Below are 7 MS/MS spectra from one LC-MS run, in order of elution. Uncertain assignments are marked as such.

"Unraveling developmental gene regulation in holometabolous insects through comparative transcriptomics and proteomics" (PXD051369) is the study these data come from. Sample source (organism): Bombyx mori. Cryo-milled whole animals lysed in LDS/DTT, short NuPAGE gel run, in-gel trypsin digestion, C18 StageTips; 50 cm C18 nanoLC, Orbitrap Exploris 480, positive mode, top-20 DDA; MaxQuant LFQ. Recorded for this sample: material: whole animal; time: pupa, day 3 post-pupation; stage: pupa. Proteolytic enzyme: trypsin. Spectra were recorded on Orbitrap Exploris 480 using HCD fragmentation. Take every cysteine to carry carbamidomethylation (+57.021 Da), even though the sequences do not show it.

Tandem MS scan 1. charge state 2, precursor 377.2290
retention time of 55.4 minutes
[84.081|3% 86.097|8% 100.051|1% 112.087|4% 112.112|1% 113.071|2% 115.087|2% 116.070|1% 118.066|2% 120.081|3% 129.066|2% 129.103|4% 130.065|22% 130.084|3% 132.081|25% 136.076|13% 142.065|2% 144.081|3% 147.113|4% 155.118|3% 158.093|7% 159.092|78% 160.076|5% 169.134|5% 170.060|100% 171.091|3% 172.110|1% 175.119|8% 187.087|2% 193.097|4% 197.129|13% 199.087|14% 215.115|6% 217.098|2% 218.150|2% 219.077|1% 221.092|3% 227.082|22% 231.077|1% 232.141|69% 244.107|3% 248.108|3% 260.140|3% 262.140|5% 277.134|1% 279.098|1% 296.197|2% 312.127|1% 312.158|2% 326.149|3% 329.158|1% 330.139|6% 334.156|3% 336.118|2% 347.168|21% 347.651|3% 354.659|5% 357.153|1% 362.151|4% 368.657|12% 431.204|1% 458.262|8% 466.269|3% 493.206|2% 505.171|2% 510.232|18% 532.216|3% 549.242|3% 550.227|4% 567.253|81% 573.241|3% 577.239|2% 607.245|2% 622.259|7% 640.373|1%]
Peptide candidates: none found

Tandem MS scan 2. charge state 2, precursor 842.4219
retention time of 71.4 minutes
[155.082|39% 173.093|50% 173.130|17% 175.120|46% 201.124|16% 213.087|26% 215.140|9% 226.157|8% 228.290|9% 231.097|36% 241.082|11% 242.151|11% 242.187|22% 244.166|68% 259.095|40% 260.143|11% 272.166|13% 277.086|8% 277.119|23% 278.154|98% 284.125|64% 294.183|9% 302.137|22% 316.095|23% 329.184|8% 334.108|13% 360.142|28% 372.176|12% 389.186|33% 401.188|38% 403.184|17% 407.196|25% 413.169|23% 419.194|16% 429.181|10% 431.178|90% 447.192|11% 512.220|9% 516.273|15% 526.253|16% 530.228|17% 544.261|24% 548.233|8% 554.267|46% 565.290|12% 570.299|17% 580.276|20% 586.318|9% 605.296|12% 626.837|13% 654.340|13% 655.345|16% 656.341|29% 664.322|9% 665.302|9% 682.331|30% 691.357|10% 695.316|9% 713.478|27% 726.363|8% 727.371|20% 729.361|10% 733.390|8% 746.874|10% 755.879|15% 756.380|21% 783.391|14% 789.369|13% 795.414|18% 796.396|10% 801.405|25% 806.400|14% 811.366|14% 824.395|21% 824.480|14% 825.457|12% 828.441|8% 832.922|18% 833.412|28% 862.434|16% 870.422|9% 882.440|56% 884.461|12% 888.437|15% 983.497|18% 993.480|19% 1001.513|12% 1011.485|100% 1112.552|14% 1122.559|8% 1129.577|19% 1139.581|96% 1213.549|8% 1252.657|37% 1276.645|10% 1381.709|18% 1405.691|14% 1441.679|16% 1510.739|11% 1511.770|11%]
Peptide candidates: {"ATEELKESLQFEMK at M+1": 0.99}
Peak annotations: y2 at 278.15, y3 at 407.20, y4 at 554.27, y5 at 682.33, y6 at 795.41, y7 at 882.44, y8 at 1011.49, y9 at 1139.58, y9++ at 570.30, y10 at 1252.66, y10++ at 626.84, y11 at 1381.71, y11++ at 691.36, y12 at 1510.74, y12++ at 755.88, y13++ at 806.40, b2 at 173.09, b3 at 302.14, b4 at 431.18, b5 at 544.26, b7 at 801.41, b8 at 888.44, b9 at 1001.51, b10 at 1129.58, b10++ at 565.29, b11 at 1276.65, b12 at 1405.69, y2-H2O at 260.14, y3-H2O at 389.19, y5-H2O at 664.32, y5-NH3 at 665.30, y8-H2O at 993.48, y9-NH3 at 1122.56, y12-H2O++ at 746.87, b2-H2O at 155.08, b3-H2O at 284.13, b4-H2O at 413.17, b5-H2O at 526.25, b6-H2O at 654.34, b7-H2O at 783.39, b8-H2O at 870.42, b9-H2O at 983.50, b10-NH3 at 1112.55, a4 at 403.18, precursor-H2O++ at 832.92, precursor-NH3++ at 833.41, SL-CO internal at 173.13, SL internal at 201.12, TE-H2O internal at 213.09, TE internal at 231.10, EE-H2O internal at 241.08, LQ internal at 242.15, LK internal at 242.19, EE internal at 259.10, FE internal at 277.12, SLQ internal at 329.18, TEE internal at 360.14, EEL internal at 372.18, b6-H2O 13C at 655.35, y12++ 13C at 756.38

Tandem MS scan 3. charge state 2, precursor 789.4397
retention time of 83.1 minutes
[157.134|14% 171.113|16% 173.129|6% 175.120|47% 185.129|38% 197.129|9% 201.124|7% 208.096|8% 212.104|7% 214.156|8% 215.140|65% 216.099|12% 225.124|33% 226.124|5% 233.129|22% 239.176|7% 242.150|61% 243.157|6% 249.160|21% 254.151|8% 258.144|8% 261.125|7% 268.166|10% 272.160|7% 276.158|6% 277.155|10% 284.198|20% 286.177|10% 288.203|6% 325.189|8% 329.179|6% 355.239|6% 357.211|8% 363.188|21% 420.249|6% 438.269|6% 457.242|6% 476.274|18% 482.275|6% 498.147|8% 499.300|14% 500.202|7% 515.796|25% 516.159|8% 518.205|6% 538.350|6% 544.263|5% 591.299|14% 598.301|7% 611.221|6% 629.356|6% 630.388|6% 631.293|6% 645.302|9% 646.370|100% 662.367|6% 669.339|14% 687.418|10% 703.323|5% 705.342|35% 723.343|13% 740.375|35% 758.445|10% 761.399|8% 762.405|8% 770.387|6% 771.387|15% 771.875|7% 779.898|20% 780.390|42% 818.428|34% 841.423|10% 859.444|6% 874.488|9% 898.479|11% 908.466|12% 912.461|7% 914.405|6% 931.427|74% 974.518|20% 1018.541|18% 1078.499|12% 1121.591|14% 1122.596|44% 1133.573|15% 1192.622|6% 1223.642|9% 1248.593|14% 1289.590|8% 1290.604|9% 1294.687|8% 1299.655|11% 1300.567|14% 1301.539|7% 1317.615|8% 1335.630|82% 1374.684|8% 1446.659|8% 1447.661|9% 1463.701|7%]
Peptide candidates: {"LAVATPVTYHAAPAPV": 0.90}
Peak annotations: y2 at 215.14, y3 at 286.18, y7 at 662.37, y11 at 1122.60, y12 at 1223.64, y13 at 1294.69, b2 at 185.13, b3 at 284.20, y2-H2O at 197.13, y3-H2O at 268.17, y9-H2O at 908.47, b5-H2O at 438.27, a2 at 157.13

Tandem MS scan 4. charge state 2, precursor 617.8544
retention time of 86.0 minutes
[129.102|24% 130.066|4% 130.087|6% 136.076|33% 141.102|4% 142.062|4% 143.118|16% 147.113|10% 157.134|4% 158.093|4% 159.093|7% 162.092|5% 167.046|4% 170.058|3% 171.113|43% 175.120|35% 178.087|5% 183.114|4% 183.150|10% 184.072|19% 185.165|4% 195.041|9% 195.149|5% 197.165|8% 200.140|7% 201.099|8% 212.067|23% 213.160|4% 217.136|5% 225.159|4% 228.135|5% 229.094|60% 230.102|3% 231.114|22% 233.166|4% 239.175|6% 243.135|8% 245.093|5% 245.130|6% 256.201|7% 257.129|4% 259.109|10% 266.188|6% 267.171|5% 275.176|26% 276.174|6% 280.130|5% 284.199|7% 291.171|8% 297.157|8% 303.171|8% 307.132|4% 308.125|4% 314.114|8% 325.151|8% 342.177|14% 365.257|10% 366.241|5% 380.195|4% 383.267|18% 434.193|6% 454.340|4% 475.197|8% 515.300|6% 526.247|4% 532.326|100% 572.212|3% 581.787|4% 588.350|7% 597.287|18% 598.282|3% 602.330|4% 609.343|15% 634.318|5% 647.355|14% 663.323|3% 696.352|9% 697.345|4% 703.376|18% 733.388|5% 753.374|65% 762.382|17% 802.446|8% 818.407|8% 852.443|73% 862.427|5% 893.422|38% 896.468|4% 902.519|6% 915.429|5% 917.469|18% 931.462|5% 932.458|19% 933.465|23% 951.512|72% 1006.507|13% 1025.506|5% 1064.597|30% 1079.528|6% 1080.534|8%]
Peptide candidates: {"(+42.01)-KLVVGVAMYGR": 0.90}
Peak annotations: y1 at 175.12, y4 at 526.25, y5 at 597.29, y6 at 696.35, y7 at 753.37, y8 at 852.44, y9 at 951.51, y10 at 1064.60, b1 at 171.11, b2 at 284.20, b3 at 383.27, y1-NH3 at 158.09, b2-H2O at 266.19, b2-NH3 at 267.17, b3-H2O at 365.26, b3-NH3 at 366.24, a1 at 143.12, a2 at 256.20, precursor-NH3++ at 609.34, GVA internal at 228.14, immonium Y at 136.08

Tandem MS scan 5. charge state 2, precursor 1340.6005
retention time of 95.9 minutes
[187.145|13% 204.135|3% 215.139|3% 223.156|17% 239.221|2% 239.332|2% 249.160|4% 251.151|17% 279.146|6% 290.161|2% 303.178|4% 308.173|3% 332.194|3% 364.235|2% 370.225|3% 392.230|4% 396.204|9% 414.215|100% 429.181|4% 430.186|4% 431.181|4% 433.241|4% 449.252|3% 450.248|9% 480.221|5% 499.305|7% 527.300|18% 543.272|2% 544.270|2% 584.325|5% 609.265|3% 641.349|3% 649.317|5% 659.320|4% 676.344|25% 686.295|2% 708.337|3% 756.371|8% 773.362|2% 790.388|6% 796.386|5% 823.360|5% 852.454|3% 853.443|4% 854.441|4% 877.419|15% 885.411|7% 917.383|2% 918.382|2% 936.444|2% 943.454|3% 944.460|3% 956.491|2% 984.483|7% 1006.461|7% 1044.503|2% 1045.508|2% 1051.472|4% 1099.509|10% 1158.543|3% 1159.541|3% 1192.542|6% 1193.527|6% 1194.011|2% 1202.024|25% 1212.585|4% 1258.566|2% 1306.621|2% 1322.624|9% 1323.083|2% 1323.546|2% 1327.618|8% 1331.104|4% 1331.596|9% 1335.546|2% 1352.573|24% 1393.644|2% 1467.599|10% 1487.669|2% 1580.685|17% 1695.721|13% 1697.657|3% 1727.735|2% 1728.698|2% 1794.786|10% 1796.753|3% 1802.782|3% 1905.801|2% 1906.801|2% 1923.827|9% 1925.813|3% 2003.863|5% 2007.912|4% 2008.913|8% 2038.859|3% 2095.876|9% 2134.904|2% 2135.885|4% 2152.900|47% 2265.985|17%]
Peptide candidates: {"YIHIGGDEVDLDCWESNPEFQR at M+1": 0.99}
Peak annotations: y2 at 303.18, y3 at 450.25, y5 at 676.34, y6 at 790.39, y7 at 877.42, y8 at 1006.46, y9 at 1192.54, y10 at 1352.57, y11 at 1467.60, y12 at 1580.69, y13 at 1695.72, y14 at 1794.79, y15 at 1923.83, y16 at 2038.86, y17 at 2095.88, y18 at 2152.90, y19 at 2265.99, y20++ at 1202.02, y21++ at 1258.57, b3 at 414.22, b4 at 527.30, b5 at 584.33, b6 at 641.35, b7 at 756.37, b8 at 885.41, b9 at 984.48, b10 at 1099.51, b11 at 1212.59, b12 at 1327.62, b15 at 1802.78, b17 at 2003.86, y5-NH3 at 659.32, y6-NH3 at 773.36, y10-NH3 at 1335.55, y15-H2O at 1905.80, y15-NH3 at 1906.80, y18-H2O at 2134.90, y18-NH3 at 2135.89, b3-H2O at 396.20, a2 at 249.16, a4 at 499.31, a9 at 956.49, precursor-H2O++ at 1331.10, precursor-NH3++ at 1331.60, IH-CO internal at 223.16, IH internal at 251.15, HIG internal at 308.17, IHI internal at 364.24

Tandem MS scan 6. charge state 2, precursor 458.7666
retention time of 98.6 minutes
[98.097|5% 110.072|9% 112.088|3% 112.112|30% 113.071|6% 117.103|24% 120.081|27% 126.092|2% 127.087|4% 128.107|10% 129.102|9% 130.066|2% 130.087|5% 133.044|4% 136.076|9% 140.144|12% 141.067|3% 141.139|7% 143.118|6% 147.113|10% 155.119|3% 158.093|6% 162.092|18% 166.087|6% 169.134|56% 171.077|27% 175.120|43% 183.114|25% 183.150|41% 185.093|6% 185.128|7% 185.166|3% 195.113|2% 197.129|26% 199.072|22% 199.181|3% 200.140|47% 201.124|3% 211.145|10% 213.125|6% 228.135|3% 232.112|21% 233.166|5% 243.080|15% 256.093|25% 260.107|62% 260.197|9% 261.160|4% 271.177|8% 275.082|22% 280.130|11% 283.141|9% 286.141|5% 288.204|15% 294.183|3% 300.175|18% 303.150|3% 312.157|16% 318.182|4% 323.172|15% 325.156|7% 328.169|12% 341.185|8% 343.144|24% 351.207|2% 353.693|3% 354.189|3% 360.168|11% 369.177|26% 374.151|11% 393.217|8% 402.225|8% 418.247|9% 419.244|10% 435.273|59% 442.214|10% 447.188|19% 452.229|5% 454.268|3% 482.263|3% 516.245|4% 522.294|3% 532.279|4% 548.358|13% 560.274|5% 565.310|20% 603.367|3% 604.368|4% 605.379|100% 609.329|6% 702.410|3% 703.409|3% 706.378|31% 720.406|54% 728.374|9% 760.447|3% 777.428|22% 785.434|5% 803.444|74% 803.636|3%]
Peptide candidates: {"(+26.02)-LGDGLFLR": 0.60}
Peak annotations: y1 at 175.12, y2 at 288.20, y3 at 435.27, y4 at 548.36, y5 at 605.38, y6 at 720.41, y7 at 777.43, b2 at 197.13, b3 at 312.16, b4 at 369.18, b5 at 482.26, y1-NH3 at 158.09, y2-NH3 at 271.18, y3-NH3 at 418.25, a1 at 112.11, a2 at 169.13, a4 at 341.19, a5 at 454.27, DGL internal at 286.14, GLF internal at 318.18, immonium R-NH3 at 112.09, immonium F at 120.08

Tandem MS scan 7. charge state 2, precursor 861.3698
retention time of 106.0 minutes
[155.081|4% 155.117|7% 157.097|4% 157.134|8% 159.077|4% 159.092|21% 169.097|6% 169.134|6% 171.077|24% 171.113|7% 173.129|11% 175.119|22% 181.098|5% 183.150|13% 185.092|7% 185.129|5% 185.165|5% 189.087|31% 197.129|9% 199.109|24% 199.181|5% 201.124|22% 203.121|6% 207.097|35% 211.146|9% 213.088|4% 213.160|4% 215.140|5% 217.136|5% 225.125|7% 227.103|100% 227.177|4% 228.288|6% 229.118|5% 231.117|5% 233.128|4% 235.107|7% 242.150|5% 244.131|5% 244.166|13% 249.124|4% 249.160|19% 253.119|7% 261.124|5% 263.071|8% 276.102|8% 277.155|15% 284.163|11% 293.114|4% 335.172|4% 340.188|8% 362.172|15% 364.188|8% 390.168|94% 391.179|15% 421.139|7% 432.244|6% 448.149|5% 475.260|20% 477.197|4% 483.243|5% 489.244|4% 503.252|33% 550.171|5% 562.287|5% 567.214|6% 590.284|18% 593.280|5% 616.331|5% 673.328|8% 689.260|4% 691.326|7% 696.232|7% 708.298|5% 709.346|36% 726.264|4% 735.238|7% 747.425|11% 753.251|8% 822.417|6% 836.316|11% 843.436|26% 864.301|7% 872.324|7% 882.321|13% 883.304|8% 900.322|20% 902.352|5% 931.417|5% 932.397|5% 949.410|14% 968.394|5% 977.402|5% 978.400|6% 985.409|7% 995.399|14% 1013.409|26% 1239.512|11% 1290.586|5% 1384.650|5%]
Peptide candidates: {"SSMDM(+15.99)QGFIPEYLST": 0.85}
Peak annotations: y2 at 207.10, y4 at 483.24, y6 at 709.35, y7 at 822.42, b4 at 421.14, b6 at 696.23, b7 at 753.25, b8 at 900.32, b9 at 1013.41, b11 at 1239.51, y2-H2O at 189.09, y6-H2O at 691.33, b5-H2O at 550.17, b7-CH4SO at 689.26, b7-H2O at 735.24, b8-H2O at 882.32, b8-NH3 at 883.30, b9-CH4SO at 949.41, b9-H2O at 995.40, a8 at 872.32, a9 at 985.41, IPE internal at 340.19, YLS internal at 364.19, PEY internal at 390.17, DM(+15.99)QG internal at 448.15, IPEY internal at 503.25, PEYLS internal at 590.28